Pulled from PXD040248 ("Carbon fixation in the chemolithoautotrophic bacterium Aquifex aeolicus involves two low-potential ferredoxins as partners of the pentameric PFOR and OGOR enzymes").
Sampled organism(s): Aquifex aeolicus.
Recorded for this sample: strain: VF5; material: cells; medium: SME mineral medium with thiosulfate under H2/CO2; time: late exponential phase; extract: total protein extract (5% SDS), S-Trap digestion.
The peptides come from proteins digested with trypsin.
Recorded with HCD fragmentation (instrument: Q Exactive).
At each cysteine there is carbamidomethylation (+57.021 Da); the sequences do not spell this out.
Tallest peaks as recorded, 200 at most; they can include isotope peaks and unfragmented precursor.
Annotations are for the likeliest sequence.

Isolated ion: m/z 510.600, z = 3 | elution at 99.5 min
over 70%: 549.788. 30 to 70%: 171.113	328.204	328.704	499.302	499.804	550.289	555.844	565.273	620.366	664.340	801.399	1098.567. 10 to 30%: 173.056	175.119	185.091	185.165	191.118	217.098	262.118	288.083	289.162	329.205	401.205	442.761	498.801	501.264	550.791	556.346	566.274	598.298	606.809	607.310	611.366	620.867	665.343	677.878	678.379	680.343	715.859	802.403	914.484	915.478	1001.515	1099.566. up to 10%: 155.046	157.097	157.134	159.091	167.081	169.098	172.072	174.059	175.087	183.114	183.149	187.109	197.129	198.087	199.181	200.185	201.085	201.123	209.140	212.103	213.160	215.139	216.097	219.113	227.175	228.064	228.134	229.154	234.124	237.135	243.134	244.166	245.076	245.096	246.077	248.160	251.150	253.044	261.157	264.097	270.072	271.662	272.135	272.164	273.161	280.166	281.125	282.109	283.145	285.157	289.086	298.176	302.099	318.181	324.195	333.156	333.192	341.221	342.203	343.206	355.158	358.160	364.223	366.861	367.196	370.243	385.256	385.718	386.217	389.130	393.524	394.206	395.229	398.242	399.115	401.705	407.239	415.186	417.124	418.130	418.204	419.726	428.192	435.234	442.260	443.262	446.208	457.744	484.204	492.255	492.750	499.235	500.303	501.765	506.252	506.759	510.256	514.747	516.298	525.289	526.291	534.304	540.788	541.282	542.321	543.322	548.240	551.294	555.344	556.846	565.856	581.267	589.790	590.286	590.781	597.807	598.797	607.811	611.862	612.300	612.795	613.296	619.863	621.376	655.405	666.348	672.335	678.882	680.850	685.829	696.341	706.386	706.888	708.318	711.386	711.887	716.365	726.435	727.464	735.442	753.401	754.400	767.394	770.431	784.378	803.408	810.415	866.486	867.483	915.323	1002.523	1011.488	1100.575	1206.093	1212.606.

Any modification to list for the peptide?
None.

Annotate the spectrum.
y1+ 175.119
y2+ 289.162
y3+ 418.204
y4+ 565.273
y5+ 664.340
y6+ 801.399
y6++ 401.205
y7+ 914.484
y7++ 457.744
y8+ 1001.515
y8++ 501.264
y9+ 1098.567
y9++ 549.788
y10+ 1212.606
y10++ 606.809
y11++ 680.343
y12++ 715.859
b2+ 171.113
b3+ 318.181
y2-NH3+ 272.135
y4-NH3+ 548.240
y6-NH3+ 784.378
y8-H2O++ 492.255
y8-NH3++ 492.750
y9-H2O++ 540.788
y10-H2O++ 597.807
b6-H2O+ 598.298
b7-H2O+ 711.386
internal-PS-CO 157.097
internal-PS-H2O 167.081
internal-SI-H2O 183.114
internal-PS 185.091
internal-AF-CO 191.118
internal-SI 201.123
internal-HV-CO 209.140
internal-NP 212.103
internal-AF 219.113
internal-FN-CO 234.124
internal-HV 237.135
internal-IH 251.150
internal-FN 262.118
internal-PSI-H2O 280.166
internal-PSI 298.176
internal-AFN 333.156
internal-PSIH 435.234
internal-PSIHV 534.304
y6++ isotope 401.705
y8++ isotope 501.765
y9++ isotope 550.289
y9++ 2nd isotope 550.791
y9++ 3rd isotope 551.294
y4+ isotope 566.274
y10++ isotope 607.310
y10++ 2nd isotope 607.811
y5+ isotope 665.343
y5+ 2nd isotope 666.348
y11++ isotope 680.850
y12++ isotope 716.365
y6+ isotope 802.403
y6+ 2nd isotope 803.408
y8+ isotope 1002.523
y9+ isotope 1099.566
y9+ 2nd isotope 1100.575

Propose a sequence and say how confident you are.
1) VAFNPSIHVFENR: confident, 99%